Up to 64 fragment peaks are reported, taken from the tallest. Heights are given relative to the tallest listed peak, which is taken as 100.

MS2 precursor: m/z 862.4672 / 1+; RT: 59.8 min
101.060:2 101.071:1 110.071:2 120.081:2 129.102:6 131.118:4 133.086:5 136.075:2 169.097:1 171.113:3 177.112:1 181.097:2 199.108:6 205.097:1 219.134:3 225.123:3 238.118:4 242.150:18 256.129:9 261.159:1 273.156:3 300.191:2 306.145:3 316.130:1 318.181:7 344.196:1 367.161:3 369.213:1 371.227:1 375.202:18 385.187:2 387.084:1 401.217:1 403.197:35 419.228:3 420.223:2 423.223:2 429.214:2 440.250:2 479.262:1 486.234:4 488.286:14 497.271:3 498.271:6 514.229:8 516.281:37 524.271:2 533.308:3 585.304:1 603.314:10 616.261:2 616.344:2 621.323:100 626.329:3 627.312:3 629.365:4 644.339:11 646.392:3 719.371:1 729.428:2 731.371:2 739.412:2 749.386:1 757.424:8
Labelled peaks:
101.071	immonium Q
120.081	immonium F
171.113	internal PT-CO
181.097	internal PT-H2O
199.108	internal PT
205.097	internal GF
219.134	y2
238.118	internal PTG-H2O
242.150	b2
256.129	internal PTG
261.159	internal FL
306.145	internal TGF
318.181	internal GFL
403.197	internal PTGF
419.228	internal TGFL
423.223	y4
440.250	b4
479.262	b5-H2O
497.271	b5
516.281	internal PTGFL
524.271	y5
603.314	y6-H2O
616.344	a6
621.323	y6
626.329	b6-H2O
627.312	b6-NH3
644.339	b6
729.428	a7
731.371	y7-H2O
739.412	b7-H2O
749.386	y7
757.424	b7
Candidate: LQPTGFLS (0.99)
Calculated mass: 861.4596 Da
Precursor mass error: +0.4 ppm
Bond coverage: 7 of 7
Neutral mass: 861.460 Da

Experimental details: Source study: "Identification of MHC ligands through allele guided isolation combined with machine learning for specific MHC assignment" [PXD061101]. Sample origin: Homo sapiens. The sample: strain: LP-1; material: cell line MHC class I immunopeptides; extract: 50% acetonitrile C18 elution. Take into account that no protease digestion was applied to these peptides. Note that the data were acquired on Q Exactive with HCD fragmentation.